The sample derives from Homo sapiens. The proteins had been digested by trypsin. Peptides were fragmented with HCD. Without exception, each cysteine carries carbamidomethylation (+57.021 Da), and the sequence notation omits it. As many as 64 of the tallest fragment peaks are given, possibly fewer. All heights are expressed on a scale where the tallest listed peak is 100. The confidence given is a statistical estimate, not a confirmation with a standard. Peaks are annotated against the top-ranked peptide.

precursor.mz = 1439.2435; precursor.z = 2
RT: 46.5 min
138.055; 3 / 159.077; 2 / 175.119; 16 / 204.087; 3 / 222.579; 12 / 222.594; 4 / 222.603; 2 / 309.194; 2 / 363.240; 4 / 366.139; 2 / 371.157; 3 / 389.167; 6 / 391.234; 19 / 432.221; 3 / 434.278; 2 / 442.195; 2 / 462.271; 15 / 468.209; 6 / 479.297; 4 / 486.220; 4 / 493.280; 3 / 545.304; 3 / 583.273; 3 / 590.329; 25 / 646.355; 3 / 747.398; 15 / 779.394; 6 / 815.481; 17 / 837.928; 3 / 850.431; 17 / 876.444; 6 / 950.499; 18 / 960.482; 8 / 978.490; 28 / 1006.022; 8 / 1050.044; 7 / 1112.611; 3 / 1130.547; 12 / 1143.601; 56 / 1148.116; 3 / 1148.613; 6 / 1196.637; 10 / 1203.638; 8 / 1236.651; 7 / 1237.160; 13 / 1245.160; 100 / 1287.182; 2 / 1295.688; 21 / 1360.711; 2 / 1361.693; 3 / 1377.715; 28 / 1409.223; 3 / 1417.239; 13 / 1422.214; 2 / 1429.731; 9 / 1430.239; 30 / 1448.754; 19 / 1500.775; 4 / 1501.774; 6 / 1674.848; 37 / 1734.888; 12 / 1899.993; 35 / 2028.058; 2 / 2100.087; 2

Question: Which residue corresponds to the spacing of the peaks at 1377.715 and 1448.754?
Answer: Observed 71.039, residue mass 71.037, matched to alanine (A).

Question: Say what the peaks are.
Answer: y(1) = 175.119, y(3) = 432.221, y(4) = 545.304, y(5) = 646.355, y(6) = 747.398, y(7) = 876.444, y(10) = 1143.601, y(12) = 1377.715, y(13) = 1448.754, y(15) = 1674.848, y(15)++ = 837.928, y(17) = 1899.993, y(17)++ = 950.499, y(18) = 2028.058, y(19)++ = 1050.044, y(21)++ = 1148.116, y(22)++ = 1196.637, y(23)++ = 1245.160, y(24)++ = 1295.688, b(2) = 159.077, b(4) = 389.167, b(5) = 486.220, b(6) = 583.273, b(8) = 779.394, b(9) = 850.431, b(10) = 978.490, b(12) = 1203.638, b(14) = 1429.731, b(15) = 1500.775, b(17) = 1734.888, y(18)-NH3++ = 1006.022, y(23)-NH3++ = 1236.651, y(24)-NH3++ = 1287.182, b(4)-H2O = 371.157, b(5)-H2O = 468.209, b(10)-H2O = 960.482, p-H2O++ = 1430.239, int(PPPV) = 391.234, int(PPPVA) = 462.271, int(PPVAQ) = 493.280, int(PPPVAQ) = 590.329, y(21)++ M+1 = 1148.613, y(23)-NH3++ M+1 = 1237.160, b(15) M+1 = 1501.774

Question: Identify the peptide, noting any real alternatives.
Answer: ASETPPPVAQPKPEAPHPGLETTLQER
Match probability: 99%

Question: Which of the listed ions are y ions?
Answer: y1, y3, y4, y5, y6, y7, y10, y12, y13, y15, y17, y18, y19, y21, y22, y23 and y24.

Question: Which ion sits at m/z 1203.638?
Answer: At m/z 1203.638 the ion is b(12), which denotes the first 12 residues (ASETPPPVAQPK), charge 1+.

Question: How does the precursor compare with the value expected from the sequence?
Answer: Expected m/z 1439.2407; deviation +1.9 ppm.